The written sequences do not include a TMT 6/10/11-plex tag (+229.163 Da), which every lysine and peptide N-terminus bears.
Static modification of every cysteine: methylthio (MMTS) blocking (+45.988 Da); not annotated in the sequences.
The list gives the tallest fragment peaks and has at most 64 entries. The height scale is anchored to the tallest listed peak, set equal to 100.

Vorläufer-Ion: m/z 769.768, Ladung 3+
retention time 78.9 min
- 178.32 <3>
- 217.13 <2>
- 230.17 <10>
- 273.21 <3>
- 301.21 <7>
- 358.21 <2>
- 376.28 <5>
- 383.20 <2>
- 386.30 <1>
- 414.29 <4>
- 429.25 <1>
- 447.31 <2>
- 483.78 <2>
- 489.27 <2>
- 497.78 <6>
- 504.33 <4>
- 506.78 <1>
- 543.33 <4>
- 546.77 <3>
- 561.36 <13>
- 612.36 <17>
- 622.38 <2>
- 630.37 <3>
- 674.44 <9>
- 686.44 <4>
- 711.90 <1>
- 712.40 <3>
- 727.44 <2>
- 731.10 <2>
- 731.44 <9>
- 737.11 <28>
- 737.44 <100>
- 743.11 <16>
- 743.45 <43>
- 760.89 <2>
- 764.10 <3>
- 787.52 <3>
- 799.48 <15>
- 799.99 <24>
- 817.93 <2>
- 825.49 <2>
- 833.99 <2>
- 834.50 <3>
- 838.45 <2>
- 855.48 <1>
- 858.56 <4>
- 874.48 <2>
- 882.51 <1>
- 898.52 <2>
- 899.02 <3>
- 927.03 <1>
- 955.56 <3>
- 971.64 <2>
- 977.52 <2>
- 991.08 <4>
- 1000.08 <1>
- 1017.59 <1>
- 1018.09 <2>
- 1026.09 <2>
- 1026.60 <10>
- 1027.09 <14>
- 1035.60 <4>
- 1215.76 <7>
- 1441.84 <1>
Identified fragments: 230.17 -> cleaved tag, 273.21 -> a1, 301.21 -> b1, 358.21 -> PFL internal, 376.28 -> y1, 383.20 -> PER internal, 386.30 -> a2, 414.29 -> b2, 429.25 -> PFLA internal, 447.31 -> y2, 497.78 -> b7-H3PO4++, 504.33 -> y3, 543.33 -> b3, 546.77 -> b7++, 561.36 -> y4, 612.36 -> b4-H3PO4, 674.44 -> y5, 686.44 -> y11++, 711.90 -> b11-H3PO4++, 712.40 -> b11-H3PO4++ isotope, 737.11 -> precursor-H3PO4+++, 760.89 -> b11++, 764.10 -> precursor-NH3+++, 787.52 -> y6, 799.48 -> y13++, 799.99 -> y13++ isotope, 833.99 -> y14-H3PO4++, 834.50 -> y14-H3PO4++ isotope, 838.45 -> b6-H3PO4, 858.56 -> y7, 874.48 -> y14-NH3++, 898.52 -> y15-H3PO4++, 899.02 -> y15-H3PO4++ isotope, 971.64 -> y8, 1215.76 -> y10
Candidate sequences:
- ALES[Phospho]PERPFLAILGGAK, 99%
PTMs: phosphorylation on S4
Backbone bonds with an ion: 14 of 16
Neutral mass: 2306.282 Da

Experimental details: In terms of species, the sample is from Mus musculus. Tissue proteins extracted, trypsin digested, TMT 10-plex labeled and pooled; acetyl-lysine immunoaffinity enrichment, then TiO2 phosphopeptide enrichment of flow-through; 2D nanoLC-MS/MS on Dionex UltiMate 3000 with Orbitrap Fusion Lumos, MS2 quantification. Sample details: strain: C57BL/6J; material: quadriceps muscle; extract: TiO2 phosphopeptide enrichment (acetyl-lysine flow-through); sex: female; mixed groups: young, aged, aged + Corylin, pooled reference. The enzyme used for digestion was trypsin. Instrument of acquisition: Orbitrap Fusion Lumos.